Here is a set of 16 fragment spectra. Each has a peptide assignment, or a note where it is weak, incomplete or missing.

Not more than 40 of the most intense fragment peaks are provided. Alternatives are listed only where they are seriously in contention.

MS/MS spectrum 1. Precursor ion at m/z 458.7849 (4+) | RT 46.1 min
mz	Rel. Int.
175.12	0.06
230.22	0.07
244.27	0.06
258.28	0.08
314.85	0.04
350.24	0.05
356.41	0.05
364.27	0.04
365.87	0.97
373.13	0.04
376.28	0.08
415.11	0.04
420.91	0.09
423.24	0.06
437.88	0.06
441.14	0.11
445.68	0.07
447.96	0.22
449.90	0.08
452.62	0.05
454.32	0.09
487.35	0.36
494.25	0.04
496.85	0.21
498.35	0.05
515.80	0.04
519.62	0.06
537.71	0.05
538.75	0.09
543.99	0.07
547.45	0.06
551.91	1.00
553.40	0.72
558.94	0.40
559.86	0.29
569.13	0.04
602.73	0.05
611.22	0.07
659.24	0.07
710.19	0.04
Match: [TMT6plex]-RELVLFDK[TMT6plex]PTR - 99%
Formula: C78[13C]8H144N20[15N]2O21
Calculated monoisotopic mass: 1831.1085 Da
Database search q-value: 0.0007
Organism: Mus musculus
Peak labels:
175.12 → y1
365.87 → y4^2
373.13 → y3
420.91 → b5^2
423.24 → y5^2
454.32 → precursor-H2O^4
487.35 → a2
496.85 → y6^2
551.91 → b7^2
553.40 → y7^2

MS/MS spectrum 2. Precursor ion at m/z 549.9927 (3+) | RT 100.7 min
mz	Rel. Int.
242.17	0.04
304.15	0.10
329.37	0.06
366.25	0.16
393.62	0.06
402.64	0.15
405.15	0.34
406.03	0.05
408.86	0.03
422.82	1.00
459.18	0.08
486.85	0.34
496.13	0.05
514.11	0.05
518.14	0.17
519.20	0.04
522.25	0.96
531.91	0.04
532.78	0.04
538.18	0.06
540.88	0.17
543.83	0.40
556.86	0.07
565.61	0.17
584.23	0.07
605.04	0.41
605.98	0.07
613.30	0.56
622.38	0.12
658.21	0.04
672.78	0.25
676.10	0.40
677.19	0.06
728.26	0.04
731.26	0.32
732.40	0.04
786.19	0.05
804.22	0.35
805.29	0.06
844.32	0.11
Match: [TMT6plex]-LIQFLQASITER - 99%
Formula: C72[13C]4H127N18[15N]O21
Calculated monoisotopic mass: 1646.9558 Da
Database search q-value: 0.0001
Organism: Mus musculus
Peak labels:
304.15 → y2
366.25 → b4^2
393.62 → y7-H2O^2
402.64 → y7^2
405.15 → y3
406.03 → y3 M+1
459.18 → y8^2
486.85 → b6^2
518.14 → y4
519.20 → y4 M+1
522.25 → b7^2
543.83 → precursor-H2O^3
565.61 → b8^2
584.23 → b3
605.04 → y5
605.98 → y5 M+1
613.30 → b9-H2O^2
622.38 → b9^2
658.21 → y6-H2O
672.78 → b10^2
676.10 → y6
677.19 → y6 M+1
728.26 → b11-H2O^2
731.26 → b4
732.40 → b4 M+1
786.19 → y7-H2O
804.22 → y7
805.29 → y7 M+1
844.32 → b5

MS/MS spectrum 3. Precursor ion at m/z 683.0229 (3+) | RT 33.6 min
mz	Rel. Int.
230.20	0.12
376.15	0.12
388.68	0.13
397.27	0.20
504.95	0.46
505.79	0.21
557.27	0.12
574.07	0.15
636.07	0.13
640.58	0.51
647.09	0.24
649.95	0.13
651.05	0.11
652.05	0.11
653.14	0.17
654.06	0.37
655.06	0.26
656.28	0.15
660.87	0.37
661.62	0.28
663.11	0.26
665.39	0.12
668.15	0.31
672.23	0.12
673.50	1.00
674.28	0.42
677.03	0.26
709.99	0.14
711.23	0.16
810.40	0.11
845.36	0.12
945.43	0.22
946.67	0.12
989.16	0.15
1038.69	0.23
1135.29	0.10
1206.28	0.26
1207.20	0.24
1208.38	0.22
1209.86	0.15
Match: [TMT6plex]-TASASLYDTDC[Carbamidomethyl]TRK[TMT6plex] - 90%
Formula: C80[13C]8H145N21[15N]2O30S
Calculated monoisotopic mass: 2046.0457 Da
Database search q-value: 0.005
Organism: Mus musculus
Peak labels:
376.15 → y1
397.27 → y4^2
677.03 → precursor-H2O^3
1038.69 → b8

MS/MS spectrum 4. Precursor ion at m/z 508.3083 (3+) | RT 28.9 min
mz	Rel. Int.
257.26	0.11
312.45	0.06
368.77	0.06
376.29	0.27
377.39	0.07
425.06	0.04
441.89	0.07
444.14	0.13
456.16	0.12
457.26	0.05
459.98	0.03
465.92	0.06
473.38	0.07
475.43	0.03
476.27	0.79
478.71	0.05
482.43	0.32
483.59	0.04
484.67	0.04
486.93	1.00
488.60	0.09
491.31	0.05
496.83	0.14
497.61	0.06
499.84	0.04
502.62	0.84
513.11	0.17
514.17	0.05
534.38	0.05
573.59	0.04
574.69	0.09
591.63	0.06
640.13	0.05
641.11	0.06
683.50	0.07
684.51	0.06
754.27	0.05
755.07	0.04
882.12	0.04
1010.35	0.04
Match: [TMT6plex]-LLPSNQQHK[TMT6plex] - 99%
Formula: C62[13C]8H117N17[15N]2O18
Calculated monoisotopic mass: 1521.9033 Da
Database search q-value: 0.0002
Organism: Mus musculus
Peak labels:
257.26 → y2^2 or y4^3
376.29 → y1
377.39 → y1 M+1
456.16 → b2
457.26 → b2 M+1
496.83 → b7-H2O^2
513.11 → y2
514.17 → y2 M+1
534.38 → y7^2
574.69 → b8^2
640.13 → b4
641.11 → y3
754.27 → b5
1010.35 → b7

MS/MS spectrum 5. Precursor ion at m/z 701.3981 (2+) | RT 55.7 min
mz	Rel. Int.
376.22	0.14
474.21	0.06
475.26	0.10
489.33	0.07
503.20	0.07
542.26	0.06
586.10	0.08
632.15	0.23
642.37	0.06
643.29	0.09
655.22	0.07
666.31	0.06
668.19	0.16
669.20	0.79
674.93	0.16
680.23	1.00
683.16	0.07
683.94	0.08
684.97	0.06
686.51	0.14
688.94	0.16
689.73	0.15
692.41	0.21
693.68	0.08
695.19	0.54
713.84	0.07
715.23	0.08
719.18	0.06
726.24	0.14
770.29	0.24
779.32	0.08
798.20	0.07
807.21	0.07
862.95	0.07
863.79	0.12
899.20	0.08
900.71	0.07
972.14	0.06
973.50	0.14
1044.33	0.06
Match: [TMT6plex]-QALIDELNTR - 90%
Formula: C57[13C]4H105N16[15N]O20
Calculated monoisotopic mass: 1400.7826 Da
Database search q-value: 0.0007
Organism: Mus musculus
Peak labels:
503.20 → y4
542.26 → b3
632.15 → y5
655.22 → b4
692.41 → precursor-H2O^2
770.29 → b5
899.20 → b6
973.50 → y8
1044.33 → y9

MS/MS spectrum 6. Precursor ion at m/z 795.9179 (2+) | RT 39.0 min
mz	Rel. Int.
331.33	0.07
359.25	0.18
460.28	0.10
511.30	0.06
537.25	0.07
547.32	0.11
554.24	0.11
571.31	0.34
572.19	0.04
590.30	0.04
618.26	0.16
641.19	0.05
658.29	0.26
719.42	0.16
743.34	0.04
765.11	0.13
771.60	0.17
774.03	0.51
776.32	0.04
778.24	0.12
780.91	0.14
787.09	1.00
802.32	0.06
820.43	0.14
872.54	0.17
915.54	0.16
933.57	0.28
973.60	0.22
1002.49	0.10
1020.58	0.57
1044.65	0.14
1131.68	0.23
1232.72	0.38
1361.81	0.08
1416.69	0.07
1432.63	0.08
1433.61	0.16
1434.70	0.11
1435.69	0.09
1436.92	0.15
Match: [TMT6plex]-ETSATTLSPGAGNR - 99%
Formula: C62[13C]4H112N19[15N]O25
Calculated monoisotopic mass: 1589.8212 Da
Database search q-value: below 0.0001
Organism: Mus musculus
Peak labels:
331.33 → a1
359.25 → b1
460.28 → b2
547.32 → b3
554.24 → y6-NH3
571.31 → y6
572.19 → y6 M+1
590.30 → a4
618.26 → b4
658.29 → y7
719.42 → b5
771.60 → y8
787.09 → precursor-H2O^2
802.32 → b6-H2O
820.43 → b6
872.54 → y9
915.54 → b7-H2O
933.57 → b7
973.60 → y10
1002.49 → b8-H2O
1020.58 → b8
1044.65 → y11
1131.68 → y12
1232.72 → y13
1416.69 → b13

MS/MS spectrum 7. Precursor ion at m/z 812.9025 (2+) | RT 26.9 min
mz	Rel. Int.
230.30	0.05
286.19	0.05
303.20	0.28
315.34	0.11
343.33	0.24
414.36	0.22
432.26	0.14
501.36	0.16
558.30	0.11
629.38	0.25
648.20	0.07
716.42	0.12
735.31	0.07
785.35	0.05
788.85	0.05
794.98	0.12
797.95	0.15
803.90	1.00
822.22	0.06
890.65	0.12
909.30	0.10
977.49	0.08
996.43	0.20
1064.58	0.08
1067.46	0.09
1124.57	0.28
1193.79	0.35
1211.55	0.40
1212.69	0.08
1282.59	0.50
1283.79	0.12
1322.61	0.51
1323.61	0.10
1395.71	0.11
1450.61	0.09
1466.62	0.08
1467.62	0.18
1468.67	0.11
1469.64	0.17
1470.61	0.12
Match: [TMT6plex]-LASGASSSSSEEQR - 99%
Formula: C61[13C]4H110N19[15N]O28
Calculated monoisotopic mass: 1623.7903 Da
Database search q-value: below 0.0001
Organism: Mus musculus
Peak labels:
286.19 → y2-NH3
303.20 → y2
315.34 → a1
343.33 → b1
414.36 → b2
432.26 → y3
501.36 → b3
558.30 → b4
629.38 → b5
648.20 → y5
716.42 → b6
735.31 → y6
785.35 → b7-H2O
803.90 → precursor-H2O^2
822.22 → y7
890.65 → b8
909.30 → y8
977.49 → b9
996.43 → y9
1064.58 → b10
1067.46 → y10
1124.57 → y11
1193.79 → b11
1211.55 → y12
1212.69 → y12 M+1
1282.59 → y13
1322.61 → b12
1323.61 → b12 M+1
1450.61 → b13

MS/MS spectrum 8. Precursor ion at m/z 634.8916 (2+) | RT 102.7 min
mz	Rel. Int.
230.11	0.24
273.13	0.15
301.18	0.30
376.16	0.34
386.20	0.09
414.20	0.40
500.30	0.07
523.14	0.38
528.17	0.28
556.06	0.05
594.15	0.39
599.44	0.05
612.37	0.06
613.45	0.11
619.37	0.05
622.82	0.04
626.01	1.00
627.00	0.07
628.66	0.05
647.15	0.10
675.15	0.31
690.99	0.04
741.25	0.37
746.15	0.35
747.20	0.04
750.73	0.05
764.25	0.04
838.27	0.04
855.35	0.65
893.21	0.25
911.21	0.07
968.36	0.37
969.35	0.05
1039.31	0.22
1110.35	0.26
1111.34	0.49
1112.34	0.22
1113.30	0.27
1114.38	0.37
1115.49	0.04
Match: [TMT6plex]-AAFQVFK[TMT6plex] - 90%
Formula: C56[13C]8H99N11[15N]2O13
Calculated monoisotopic mass: 1267.7694 Da
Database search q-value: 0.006
Organism: Mus musculus
Peak labels:
273.13 → a1
301.18 → b1
376.16 → y1
523.14 → y2
626.01 → precursor-H2O^2
647.15 → b4
746.15 → b5
747.20 → b5 M+1
893.21 → b6
968.36 → y6
969.35 → y6 M+1

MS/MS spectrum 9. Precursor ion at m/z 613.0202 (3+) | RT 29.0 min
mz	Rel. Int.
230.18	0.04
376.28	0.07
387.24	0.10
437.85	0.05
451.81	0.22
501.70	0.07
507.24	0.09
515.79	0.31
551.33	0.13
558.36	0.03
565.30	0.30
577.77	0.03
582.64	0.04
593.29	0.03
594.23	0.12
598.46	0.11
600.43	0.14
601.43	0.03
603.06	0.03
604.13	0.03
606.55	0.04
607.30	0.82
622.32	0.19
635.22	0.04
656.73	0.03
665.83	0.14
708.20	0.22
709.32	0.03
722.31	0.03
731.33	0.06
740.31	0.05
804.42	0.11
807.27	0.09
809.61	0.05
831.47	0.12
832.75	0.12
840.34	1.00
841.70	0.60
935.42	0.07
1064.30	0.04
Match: [TMT6plex]-GK[TMT6plex]EEQVNSMK[TMT6plex] - 99%
Formula: C70[13C]12H140N17[15N]3O24S
Calculated monoisotopic mass: 1836.0384 Da
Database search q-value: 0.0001
Peak labels:
376.28 → y1
387.24 → b3^2
451.81 → b4^2
507.24 → y2
515.79 → b5^2
565.30 → b6^2
594.23 → y3
607.30 → precursor-H2O^3
622.32 → b7^2
656.73 → b8-H2O^2
665.83 → b8^2
708.20 → y4
709.32 → y4 M+1
722.31 → b9-H2O^2
731.33 → b9^2
807.27 → y5
935.42 → y6
1064.30 → y7

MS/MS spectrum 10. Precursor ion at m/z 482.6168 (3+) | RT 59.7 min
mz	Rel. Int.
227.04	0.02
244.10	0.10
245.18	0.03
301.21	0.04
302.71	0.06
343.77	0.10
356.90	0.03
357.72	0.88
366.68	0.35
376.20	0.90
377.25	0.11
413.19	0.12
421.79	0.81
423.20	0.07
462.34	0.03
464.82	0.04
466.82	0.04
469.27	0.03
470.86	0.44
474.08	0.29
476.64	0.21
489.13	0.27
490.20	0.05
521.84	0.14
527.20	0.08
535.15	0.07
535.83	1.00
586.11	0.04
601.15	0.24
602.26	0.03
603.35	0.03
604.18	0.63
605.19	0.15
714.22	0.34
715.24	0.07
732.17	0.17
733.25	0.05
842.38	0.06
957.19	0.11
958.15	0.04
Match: [TMT6plex]-EQNLQDIK[TMT6plex] - 99%
Formula: C57[13C]8H110N14[15N]2O20
Calculated monoisotopic mass: 1444.8291 Da
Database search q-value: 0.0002
Organism: Mus musculus
Peak labels:
244.10 → b2^2
302.71 → y3^2
357.72 → b4^2
366.68 → y4^2
376.20 → y1
377.25 → y1 M+1
413.19 → b5-NH3^2 or b5-H2O^2
421.79 → b5^2
423.20 → y5^2
476.64 → precursor-H2O^3
489.13 → y2
490.20 → y2 M+1
535.15 → y7-H2O^2
535.83 → b7^2
586.11 → y3-H2O
601.15 → b3
602.26 → b3 M+1
604.18 → y3
605.19 → y3 M+1
714.22 → b4
732.17 → y4
733.25 → y4 M+1
842.38 → b5
957.19 → b6
958.15 → b6 M+1

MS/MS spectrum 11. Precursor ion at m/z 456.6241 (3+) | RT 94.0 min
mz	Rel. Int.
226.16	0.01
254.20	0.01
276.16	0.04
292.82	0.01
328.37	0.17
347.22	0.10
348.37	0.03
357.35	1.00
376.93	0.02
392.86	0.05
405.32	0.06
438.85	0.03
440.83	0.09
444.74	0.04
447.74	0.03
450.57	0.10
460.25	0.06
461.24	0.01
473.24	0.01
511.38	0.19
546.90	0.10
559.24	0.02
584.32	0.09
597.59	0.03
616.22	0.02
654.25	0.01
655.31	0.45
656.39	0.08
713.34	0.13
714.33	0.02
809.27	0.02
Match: [TMT6plex]-ALGLAPGVLATR - 99%
Formula: C59[13C]4H111N16[15N]O16
Calculated monoisotopic mass: 1366.8499 Da
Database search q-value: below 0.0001
Organism: Mus musculus
Peak labels:
276.16 → y2
328.37 → b5^2
347.22 → y3
357.35 → y7^2
392.86 → y8^2
405.32 → b7^2
450.57 → precursor-H2O^3
460.25 → y4
461.24 → y4 M+1
511.38 → b9^2
546.90 → b10^2
559.24 → y5
584.32 → b4
597.59 → b11^2
616.22 → y6
655.31 → b5
656.39 → b5 M+1
713.34 → y7
714.33 → y7 M+1

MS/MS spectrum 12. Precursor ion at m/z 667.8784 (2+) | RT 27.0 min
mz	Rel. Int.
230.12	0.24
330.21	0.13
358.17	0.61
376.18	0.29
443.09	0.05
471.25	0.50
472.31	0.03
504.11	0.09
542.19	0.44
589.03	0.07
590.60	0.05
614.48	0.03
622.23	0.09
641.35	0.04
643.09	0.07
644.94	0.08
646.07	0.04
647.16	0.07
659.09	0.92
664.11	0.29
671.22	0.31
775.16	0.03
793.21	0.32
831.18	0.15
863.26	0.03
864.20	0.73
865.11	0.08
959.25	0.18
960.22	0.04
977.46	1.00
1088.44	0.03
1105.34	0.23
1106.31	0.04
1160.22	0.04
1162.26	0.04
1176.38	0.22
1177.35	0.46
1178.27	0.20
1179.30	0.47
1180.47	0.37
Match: [TMT6plex]-QLAEC[Carbamidomethyl]QK[TMT6plex] - 99%
Formula: C51[13C]8H101N13[15N]2O17S
Calculated monoisotopic mass: 1333.7430 Da
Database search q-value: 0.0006
Organism: Mus musculus
Peak labels:
330.21 → a1
358.17 → b1 or y1-H2O
376.18 → y1
443.09 → a2
471.25 → b2
472.31 → b2 M+1
504.11 → y2
542.19 → b3
643.09 → a4
647.16 → y3-NH3
659.09 → precursor-H2O^2
664.11 → y3
671.22 → b4
775.16 → y4-H2O
793.21 → y4
831.18 → b5
864.20 → y5
865.11 → y5 M+1
959.25 → b6
960.22 → b6 M+1
977.46 → y6

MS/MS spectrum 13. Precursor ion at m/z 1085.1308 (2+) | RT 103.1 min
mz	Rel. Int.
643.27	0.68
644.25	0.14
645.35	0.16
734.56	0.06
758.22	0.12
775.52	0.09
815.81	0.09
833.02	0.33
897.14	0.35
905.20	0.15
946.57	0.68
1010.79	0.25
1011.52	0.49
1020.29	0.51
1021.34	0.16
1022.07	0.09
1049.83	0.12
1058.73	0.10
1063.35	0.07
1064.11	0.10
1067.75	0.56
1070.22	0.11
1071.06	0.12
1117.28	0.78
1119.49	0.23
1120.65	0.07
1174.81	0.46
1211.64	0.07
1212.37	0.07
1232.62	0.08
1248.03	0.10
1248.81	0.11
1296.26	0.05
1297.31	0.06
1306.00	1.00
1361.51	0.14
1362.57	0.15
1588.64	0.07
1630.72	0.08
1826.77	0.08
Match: [TMT6plex]-LPVPQNEVITDASVTK[TMT6plex] - 70%; [TMT6plex]-LLFMTSRVRFGQQK[TMT6plex] - 5%
More than one sequence is compatible with the scan.
Peak labels (top candidate):
645.35 → y4-H2O
734.56 → y5
815.81 → y13^2
905.20 → y15-H2O^2
1630.72 → y13
1826.77 → y15

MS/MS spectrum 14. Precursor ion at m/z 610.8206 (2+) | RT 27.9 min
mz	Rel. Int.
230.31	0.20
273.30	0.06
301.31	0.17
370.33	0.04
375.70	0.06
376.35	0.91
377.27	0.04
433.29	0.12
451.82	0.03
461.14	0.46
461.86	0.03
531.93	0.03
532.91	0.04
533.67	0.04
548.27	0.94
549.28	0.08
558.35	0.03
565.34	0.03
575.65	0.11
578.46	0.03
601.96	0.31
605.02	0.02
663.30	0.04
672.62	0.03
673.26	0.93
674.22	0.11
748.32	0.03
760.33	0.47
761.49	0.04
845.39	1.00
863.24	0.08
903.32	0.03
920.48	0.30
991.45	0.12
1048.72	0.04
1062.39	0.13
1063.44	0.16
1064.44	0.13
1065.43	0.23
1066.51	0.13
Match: [TMT6plex]-AC[Carbamidomethyl]PDGDK[TMT6plex] - 99%
Formula: C45[13C]8H87N11[15N]2O17S
Calculated monoisotopic mass: 1219.6273 Da
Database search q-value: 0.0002
Organism: Mus musculus
Peak labels:
273.30 → a1
301.31 → b1
376.35 → y1
377.27 → y1 M+1
433.29 → a2
451.82 → y6-H2O^2
461.14 → b2
548.27 → y3
549.28 → y3 M+1
558.35 → b3
601.96 → precursor-H2O^2
663.30 → y4
673.26 → b4
674.22 → b4 M+1
760.33 → y5
761.49 → y5 M+1
845.39 → b6
903.32 → y6-NH3
920.48 → y6

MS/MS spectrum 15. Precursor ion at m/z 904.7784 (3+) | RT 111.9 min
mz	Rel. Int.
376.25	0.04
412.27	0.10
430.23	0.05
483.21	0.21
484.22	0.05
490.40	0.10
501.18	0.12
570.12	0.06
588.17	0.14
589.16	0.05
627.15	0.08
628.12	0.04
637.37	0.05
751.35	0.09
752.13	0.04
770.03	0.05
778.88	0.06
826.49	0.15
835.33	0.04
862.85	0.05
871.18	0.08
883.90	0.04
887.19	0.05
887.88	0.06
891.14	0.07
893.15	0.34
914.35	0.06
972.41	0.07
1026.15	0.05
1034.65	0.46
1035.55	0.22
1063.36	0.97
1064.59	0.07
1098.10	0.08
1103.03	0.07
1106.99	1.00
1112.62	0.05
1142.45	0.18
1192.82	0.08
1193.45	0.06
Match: [Acetyl]-SAQTASGPTEDQVEILEYNFNK[TMT6plex] - 99%
Formula: C115[13C]4H183N28[15N]O43
Calculated monoisotopic mass: 2711.3129 Da
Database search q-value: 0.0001
Organism: Mus musculus
Peak labels:
376.25 → y1
412.27 → b4-H2O
430.23 → b4
483.21 → b5-H2O
490.40 → y2
501.18 → b5
570.12 → b6-H2O
588.17 → b6
589.16 → b6 M+1
627.15 → b7-H2O
637.37 → y3
751.35 → y4
778.88 → b15^2
826.49 → b16-H2O^2
835.33 → b16^2
871.18 → y12^2
914.35 → y5
972.41 → b10
1034.65 → y15^2
1063.36 → y16^2
1103.03 → b20-H2O^2
1106.99 → y17^2
1142.45 → y18^2
1192.82 → y19^2

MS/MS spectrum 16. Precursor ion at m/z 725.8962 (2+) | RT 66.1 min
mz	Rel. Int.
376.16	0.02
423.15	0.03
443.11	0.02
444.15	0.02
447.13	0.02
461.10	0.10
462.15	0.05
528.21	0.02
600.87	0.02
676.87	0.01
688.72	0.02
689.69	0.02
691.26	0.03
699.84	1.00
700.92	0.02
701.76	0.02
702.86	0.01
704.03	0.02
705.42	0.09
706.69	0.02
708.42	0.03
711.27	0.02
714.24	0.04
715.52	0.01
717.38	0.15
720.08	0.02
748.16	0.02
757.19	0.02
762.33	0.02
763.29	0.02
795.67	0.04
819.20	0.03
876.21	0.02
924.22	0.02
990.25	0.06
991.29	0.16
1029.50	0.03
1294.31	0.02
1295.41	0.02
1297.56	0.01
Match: [TMT6plex]-GLQSFLDQASR - 90%
Formula: C60[13C]4H104N17[15N]O20
Calculated monoisotopic mass: 1449.7779 Da
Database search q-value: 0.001
Organism: Mus musculus
Peak labels:
444.15 → y4-NH3
461.10 → y4
762.33 → b5
819.20 → y7-NH3
990.25 → b7

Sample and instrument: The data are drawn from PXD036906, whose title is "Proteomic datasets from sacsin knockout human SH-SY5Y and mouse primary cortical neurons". Sample origin: Mus musculus. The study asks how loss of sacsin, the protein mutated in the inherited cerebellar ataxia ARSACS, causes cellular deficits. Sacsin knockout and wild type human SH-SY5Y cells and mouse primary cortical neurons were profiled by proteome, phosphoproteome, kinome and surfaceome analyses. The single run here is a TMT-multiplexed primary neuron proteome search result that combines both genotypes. The enzyme used for digestion was trypsin. Peptides were fragmented with CID. Fragment m/z values are accurate only to about 0.5.